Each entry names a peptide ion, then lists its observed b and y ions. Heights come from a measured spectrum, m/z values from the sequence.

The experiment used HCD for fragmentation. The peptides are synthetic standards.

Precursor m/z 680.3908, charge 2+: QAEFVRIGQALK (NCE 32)
    147.113  100 "y1+"
    200.103  22 "b2+"
    260.197  33 "y2+"
    329.146  12 "b3+"
    331.234  8 "y3+"
    516.314  15 "y5+"
    516.322  15 "y9++"
    550.796  15 "b10++"
    580.843  7 "y10++"
    607.338  11 "b11++"
    616.362  9 "y11++"
    629.398  6 "y6+"
    731.383  7 "b6+"
    785.499  14 "y7+"
    884.568  7 "y8+"
    901.489  8 "b8+"
    1029.548  8 "b9+"
    1031.636  18 "y9+"
    1100.585  22 "b10+"
    1160.679  24 "y10+"
    1213.669  16 "b11+"

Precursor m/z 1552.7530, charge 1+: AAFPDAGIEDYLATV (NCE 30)
    502.230  29 "b5+"
    630.288  100 "b7+"
    743.372  61 "b8+"
    872.415  28 "b9+"
    987.442  35 "b10+"
    1150.505  64 "b11+"
    1263.589  57 "b12+"
    1263.610  57 "y12+"

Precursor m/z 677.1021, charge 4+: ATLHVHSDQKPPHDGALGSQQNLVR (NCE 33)
    173.092  26 "b2+"
    175.119  61 "y1+"
    274.187  36 "y2+"
    330.185  5 "b6++"
    387.271  31 "y3+"
    423.235  35 "b4+"
    431.214  10 "b8++"
    495.244  13 "b9++"
    501.314  80 "y4+"
    521.927  5 "b14+++"
    522.303  29 "b5+"
    540.934  14 "b15+++"
    559.291  24 "b10++"
    564.613  39 "b16+++"
    602.308  11 "b17+++"
    621.315  22 "b18+++"
    629.373  100 "y5+"
    650.326  7 "b19+++"
    656.344  14 "b12++"
    659.362  21 "b6+"
    724.873  11 "b13++"
    746.387  17 "y14++"
    746.394  17 "b7+"
    757.432  23 "y6+"
    794.913  43 "y15++"
    807.411  16 "y22+++"
    811.407  8 "b23+++"
    844.464  24 "y7+"
    846.416  43 "b16++"
    861.421  32 "b8+"
    901.485  70 "y8+"
    902.958  13 "b17++"
    931.469  24 "b18++"
    989.480  12 "b9+"
    1014.569  14 "y9+"
    1117.575  10 "b10+"
    1142.628  14 "y11+"

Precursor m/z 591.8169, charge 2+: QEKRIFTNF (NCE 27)
    166.086  51 "y1+"
    258.108  16 "b2+"
    280.129  69 "y2+"
    381.177  26 "y3+"
    452.256  9 "b7++"
    463.266  19 "y7++"
    509.277  100 "b8++"
    527.788  8 "y8++"
    542.305  10 "b4+"
    655.389  14 "b5+"
    797.430  24 "y6+"
    802.457  54 "b6+"
    903.505  25 "b7+"
    925.525  72 "y7+"
    1017.548  14 "b8+"
    1054.568  15 "y8+"

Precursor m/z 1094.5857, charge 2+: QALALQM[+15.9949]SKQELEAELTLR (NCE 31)
    175.119  83 "y1+"
    313.187  79 "b3+"
    384.224  87 "b4+"
    497.308  27 "b5+"
    502.335  58 "y4+"
    631.377  27 "y5+"
    702.414  74 "y6+"
    831.457  33 "y7+"
    846.435  41 "y14++"
    902.977  29 "y15++"
    938.496  23 "y16++"
    944.541  29 "y8+"
    995.038  38 "y17++"
    1030.556  99 "y18++"
    1073.584  39 "y9+"
    1201.642  100 "y10+"
    1329.737  36 "y11+"
    1416.769  70 "y12+"

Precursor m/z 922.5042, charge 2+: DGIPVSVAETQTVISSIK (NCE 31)
    147.113  17 "y1+"
    173.056  6 "b2+"
    260.197  4 "y2+"
    286.140  15 "b3+"
    347.229  11 "y3+"
    383.193  6 "b4+"
    434.261  35 "y4+"
    482.261  4 "b5+"
    547.345  30 "y5+"
    569.293  6 "b6+"
    638.361  2 "y12++"
    646.413  9 "y6+"
    668.361  4 "b7+"
    739.398  3 "b8+"
    747.461  18 "y7+"
    779.938  52 "y15++"
    875.520  19 "y8+"
    976.567  45 "y9+"
    1105.610  49 "y10+"
    1176.647  100 "y11+"
    1275.715  27 "y12+"
    1362.747  88 "y13+"
    1461.816  10 "y14+"
    1558.869  35 "y15+"

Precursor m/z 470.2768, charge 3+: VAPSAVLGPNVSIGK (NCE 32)
    147.113  35 "y1+"
    159.113  20 "y3++"
    171.113  44 "b2+"
    204.134  44 "y2+"
    268.166  20 "b3+"
    309.184  19 "y6++"
    317.218  31 "y3+"
    355.198  72 "b4+"
    357.711  86 "y7++"
    386.222  22 "y8++"
    404.250  56 "y4+"
    426.235  45 "b5+"
    503.319  41 "y5+"
    525.303  77 "b6+"
    617.362  33 "y6+"
    714.414  79 "y7+"
    771.436  100 "y8+"
    884.520  39 "y9+"

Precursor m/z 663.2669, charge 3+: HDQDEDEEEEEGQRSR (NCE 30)
    175.119  4 "y1+"
    253.093  40 "b2+"
    262.151  4 "y2+"
    302.170  13 "y5++"
    366.691  10 "y6++"
    381.152  3 "b3+"
    431.212  11 "y7++"
    495.734  11 "y8++"
    496.179  5 "b4+"
    560.255  8 "y9++"
    624.776  24 "y10++"
    682.290  4 "y11++"
    740.248  10 "b6+"
    746.811  18 "y12++"
    804.324  18 "y13++"
    868.354  54 "y14++"
    925.867  100 "y15++"
    998.333  5 "b8+"
    1127.376  4 "b9+"

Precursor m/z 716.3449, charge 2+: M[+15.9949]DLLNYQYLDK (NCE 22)
    147.113  7 "y1+"
    262.140  25 "y2+"
    263.070  45 "b2+"
    375.224  15 "y3+"
    376.154  98 "b3+"
    489.238  36 "b4+"
    528.772  1 "y8++"
    538.287  24 "y4+"
    585.314  3 "y9++"
    603.281  15 "b5+"
    666.346  24 "y5+"
    766.344  11 "b6+"
    829.409  38 "y6+"
    894.403  9 "b7+"
    943.452  100 "y7+"
    1056.536  77 "y8+"
    1169.620  23 "y9+"
    1284.647  5 "y10+"
    1285.577  7 "b10+"

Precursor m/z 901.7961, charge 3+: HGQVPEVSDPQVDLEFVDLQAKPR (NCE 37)
    175.119  81 "y1+"
    195.088  29 "b2+"
    272.172  44 "y2+"
    323.146  44 "b3+"
    422.215  100 "b4+"
    599.362  21 "y5+"
    648.310  31 "b6+"
    712.446  64 "y6+"
    747.378  43 "b7+"
    827.473  49 "y7+"
    834.410  16 "b8+"
    926.542  34 "y8+"
    949.437  85 "b9+"
    1073.610  55 "y9+"
    1202.653  45 "y10+"
    1315.737  20 "y11+"
    1430.764  35 "y12+"
    1754.944  23 "y15+"

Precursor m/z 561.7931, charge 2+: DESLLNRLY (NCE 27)
    182.081  100 "y1+"
    245.077  11 "b2+"
    295.165  12 "y2+"
    332.109  5 "b3+"
    471.256  4 "b8++"
    565.309  14 "y4+"
    678.393  21 "y5+"
    878.509  19 "y7+"
    941.505  30 "b8+"

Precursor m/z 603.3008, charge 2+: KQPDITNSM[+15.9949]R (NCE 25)
    175.119  7 "y1+"
    257.161  23 "b2+"
    539.253  20 "y9++"
    624.277  10 "y5+"
    737.361  9 "y6+"
    949.441  100 "y8+"
    1077.499  12 "y9+"